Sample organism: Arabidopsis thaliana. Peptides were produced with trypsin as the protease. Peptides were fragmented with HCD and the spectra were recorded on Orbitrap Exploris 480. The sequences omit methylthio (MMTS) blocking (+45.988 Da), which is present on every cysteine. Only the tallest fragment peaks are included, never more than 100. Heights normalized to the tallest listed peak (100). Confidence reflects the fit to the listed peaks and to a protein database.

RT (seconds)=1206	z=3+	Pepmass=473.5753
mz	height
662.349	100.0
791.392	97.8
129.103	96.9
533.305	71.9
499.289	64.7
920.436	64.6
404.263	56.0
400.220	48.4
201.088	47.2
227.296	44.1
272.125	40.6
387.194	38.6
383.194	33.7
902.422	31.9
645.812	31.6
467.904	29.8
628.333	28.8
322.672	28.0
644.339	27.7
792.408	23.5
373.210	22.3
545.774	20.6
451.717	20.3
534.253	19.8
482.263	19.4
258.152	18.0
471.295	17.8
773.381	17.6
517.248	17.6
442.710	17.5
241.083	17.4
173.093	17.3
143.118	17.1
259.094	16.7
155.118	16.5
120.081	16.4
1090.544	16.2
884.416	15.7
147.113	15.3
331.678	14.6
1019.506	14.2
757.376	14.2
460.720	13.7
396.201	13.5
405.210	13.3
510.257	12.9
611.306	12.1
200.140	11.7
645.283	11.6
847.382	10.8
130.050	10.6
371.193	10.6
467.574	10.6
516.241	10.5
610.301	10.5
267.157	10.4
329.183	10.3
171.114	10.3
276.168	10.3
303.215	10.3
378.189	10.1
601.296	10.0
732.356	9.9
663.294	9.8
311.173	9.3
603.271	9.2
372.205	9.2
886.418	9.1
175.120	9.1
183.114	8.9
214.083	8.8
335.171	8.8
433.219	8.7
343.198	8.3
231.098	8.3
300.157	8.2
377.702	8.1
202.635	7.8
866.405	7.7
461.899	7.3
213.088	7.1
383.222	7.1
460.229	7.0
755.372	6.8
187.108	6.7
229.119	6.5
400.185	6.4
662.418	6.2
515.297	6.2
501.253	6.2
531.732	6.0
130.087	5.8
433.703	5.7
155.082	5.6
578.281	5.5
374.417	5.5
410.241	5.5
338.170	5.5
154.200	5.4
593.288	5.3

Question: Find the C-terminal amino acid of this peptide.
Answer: K (lysine).

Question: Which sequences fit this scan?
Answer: KAEAVEEEETRK (very high)

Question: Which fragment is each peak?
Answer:
129.103 y1-H2O
130.087 y1-NH3
143.118 internal AV-CO
147.113 y1
171.114 internal AV
173.093 internal AE-CO
183.114 b2-NH3
200.140 b2
201.088 internal AE
202.635 y3++
213.088 internal ET-H2O
229.119 internal VE
231.098 internal ET
241.083 internal EE-H2O
258.152 y4-H2O++
259.094 internal EE
267.157 y4++
272.125 internal AEA
300.157 internal EAV
303.215 y2
311.173 b3-H2O
322.672 y5-H2O++
329.183 b3
331.678 y5++
371.193 internal AEAV
383.194 b4-NH3
387.194 y6-H2O++
396.201 y6++
400.220 b4
404.263 y3
451.717 y7-H2O++
460.720 y7++
467.574 p-H2O+++
467.904 p-NH3+++
471.295 a5
482.263 b5-NH3
499.289 b5
501.253 y8-H2O++
510.257 y8++
515.297 y4-H2O
516.241 internal EETR
533.305 y4
545.774 y9++
601.296 y10-H2O++
610.301 y10++
611.306 b6-NH3
628.333 b6
644.339 y5-H2O
645.812 y11++
662.349 y5
757.376 b7
773.381 y6-H2O
791.392 y6
886.418 b8
902.422 y7-H2O
920.436 y7
1019.506 y8
1090.544 y9

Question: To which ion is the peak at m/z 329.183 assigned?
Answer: The m/z 329.183 peak is b3, meaning the first 3 residues (KAE), charge 1+.